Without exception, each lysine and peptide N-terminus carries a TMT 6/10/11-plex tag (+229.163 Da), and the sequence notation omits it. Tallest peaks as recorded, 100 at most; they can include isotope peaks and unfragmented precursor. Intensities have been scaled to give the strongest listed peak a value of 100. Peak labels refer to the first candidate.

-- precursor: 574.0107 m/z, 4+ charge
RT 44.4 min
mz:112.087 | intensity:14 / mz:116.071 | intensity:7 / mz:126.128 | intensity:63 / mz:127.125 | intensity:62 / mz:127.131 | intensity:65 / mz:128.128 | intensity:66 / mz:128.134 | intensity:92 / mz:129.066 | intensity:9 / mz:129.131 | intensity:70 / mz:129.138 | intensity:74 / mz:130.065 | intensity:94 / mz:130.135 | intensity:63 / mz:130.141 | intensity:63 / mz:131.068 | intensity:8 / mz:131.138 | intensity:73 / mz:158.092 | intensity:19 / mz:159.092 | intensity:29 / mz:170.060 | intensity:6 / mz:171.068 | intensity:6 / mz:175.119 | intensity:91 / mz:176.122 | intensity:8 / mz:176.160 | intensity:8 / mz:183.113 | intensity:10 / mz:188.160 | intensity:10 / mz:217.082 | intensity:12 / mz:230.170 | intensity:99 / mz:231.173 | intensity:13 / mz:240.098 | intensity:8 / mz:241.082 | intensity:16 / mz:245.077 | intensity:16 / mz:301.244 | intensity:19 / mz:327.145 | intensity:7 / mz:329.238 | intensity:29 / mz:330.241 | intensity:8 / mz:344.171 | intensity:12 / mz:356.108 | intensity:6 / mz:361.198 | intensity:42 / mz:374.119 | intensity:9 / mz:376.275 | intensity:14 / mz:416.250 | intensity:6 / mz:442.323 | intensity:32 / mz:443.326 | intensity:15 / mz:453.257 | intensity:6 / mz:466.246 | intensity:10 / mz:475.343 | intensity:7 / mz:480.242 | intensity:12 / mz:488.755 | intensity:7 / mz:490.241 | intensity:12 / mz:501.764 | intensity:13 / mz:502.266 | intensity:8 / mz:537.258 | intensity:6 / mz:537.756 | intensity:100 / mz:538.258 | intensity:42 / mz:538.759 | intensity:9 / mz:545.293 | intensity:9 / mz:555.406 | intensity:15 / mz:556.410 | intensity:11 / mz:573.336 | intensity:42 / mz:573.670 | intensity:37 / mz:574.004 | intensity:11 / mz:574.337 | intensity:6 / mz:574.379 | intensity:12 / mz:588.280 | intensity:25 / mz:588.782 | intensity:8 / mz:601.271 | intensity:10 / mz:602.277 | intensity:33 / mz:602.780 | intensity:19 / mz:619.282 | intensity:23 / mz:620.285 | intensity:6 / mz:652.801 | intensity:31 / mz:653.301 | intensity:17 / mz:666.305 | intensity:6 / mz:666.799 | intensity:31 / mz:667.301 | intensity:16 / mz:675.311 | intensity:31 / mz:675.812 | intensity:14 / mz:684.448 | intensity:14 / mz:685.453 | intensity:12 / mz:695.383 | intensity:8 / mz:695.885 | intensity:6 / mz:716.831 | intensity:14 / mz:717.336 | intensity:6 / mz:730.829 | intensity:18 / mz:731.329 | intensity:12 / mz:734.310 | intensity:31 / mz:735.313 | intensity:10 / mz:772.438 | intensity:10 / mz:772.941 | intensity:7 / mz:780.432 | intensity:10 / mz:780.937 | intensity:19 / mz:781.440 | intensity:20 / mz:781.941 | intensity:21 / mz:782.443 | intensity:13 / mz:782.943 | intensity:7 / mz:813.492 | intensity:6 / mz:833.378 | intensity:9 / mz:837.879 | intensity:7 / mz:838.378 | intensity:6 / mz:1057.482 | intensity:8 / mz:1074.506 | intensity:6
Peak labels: y1 +R 175.119, y2 +W 361.198, y3 +E 490.241, y4 +E 619.282, y5 +D 734.310, y6 +V 833.378, b1 +W 416.250, b2 +E 545.293, b5²⁺ +REE 480.242, b6 +D 1074.506, b6²⁺ 537.756, b7²⁺ +E 602.277, b8²⁺ +E 666.799, b9²⁺ +Q 730.829, b11²⁺ +VD 837.879, y1-NH3 158.092, y2-NH3 344.171, y4-H2O 601.271, b6-NH3 1057.482, int. ED-CO 217.082, int. ED 245.077, int. EED-H2O 356.108, int. EED 374.119, imm R-NH3 112.087, imm W 159.092, cleaved tag 230.170, tag reporter 126.128, tag reporter 127.125, tag reporter 127.131, tag reporter 128.128, tag reporter 128.134, tag reporter 129.131, tag reporter 129.138, tag reporter 130.135, tag reporter 130.141, tag reporter 131.138, y1 M+1 176.122, cleaved tag M+1 231.173, b6²⁺ M+1 538.258, b6²⁺ M+2 538.759, b7²⁺ M+1 602.780, y4 M+1 620.285, b8²⁺ M+1 667.301, b9²⁺ M+1 731.329, y5 M+1 735.313, b11²⁺ M+1 838.378
Peptide: WEREEDEEQVDEEWR - firm
Modified residues: only the fixed ones
Molecular formula: C95[13C]4H142N25[15N]O37
Bond coverage: 12 of 14
Observed mass: 2292.014 Da
Order not fixed by the main ion series: R3-E5

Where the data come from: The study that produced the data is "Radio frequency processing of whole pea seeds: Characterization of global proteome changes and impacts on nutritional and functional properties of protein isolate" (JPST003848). Origin (species): Lathyrus oleraceus subsp. oleraceus. Experimental condition: material: seed protein isolate. Enzymatic digestion was performed using trypsin. These are HCD spectra acquired on Q Exactive.